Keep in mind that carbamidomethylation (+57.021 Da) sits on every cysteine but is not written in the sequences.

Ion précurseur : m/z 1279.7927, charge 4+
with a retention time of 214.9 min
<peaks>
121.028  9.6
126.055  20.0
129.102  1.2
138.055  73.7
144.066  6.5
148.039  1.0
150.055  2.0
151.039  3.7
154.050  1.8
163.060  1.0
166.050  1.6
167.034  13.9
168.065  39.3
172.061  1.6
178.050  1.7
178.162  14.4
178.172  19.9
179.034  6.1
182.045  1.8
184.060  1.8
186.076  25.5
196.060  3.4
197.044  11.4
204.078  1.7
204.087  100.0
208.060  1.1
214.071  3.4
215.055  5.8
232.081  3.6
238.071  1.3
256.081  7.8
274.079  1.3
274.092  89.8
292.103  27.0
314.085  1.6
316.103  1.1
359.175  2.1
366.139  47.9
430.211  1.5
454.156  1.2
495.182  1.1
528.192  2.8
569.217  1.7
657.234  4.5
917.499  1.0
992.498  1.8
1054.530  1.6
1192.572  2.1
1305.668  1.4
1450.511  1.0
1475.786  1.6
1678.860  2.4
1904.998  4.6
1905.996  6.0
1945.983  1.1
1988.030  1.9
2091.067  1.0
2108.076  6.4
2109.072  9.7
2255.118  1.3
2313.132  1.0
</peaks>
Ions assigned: no ion series assigned
What it could be: none found

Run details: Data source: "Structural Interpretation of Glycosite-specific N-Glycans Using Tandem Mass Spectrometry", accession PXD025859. Proteins reduced (DTT), alkylated (iodoacetamide), trypsin digested twice, desalted on C18/HLB; intact glycopeptides enriched by Oasis MAX and/or ZIC-HILIC in different orders; some treated with exoglycosidases; LC-MS/MS on Orbitrap Fusion Lumos with stepped collision energy. Sample conditions: organism: Mus musculus; material: brain; treatment: untreated; extract: C18 desalting, MAX then HILIC glycopeptide enrichment. Proteins were cut into peptides with trypsin. The instrument was Orbitrap Fusion Lumos, and the fragmentation method was HCD.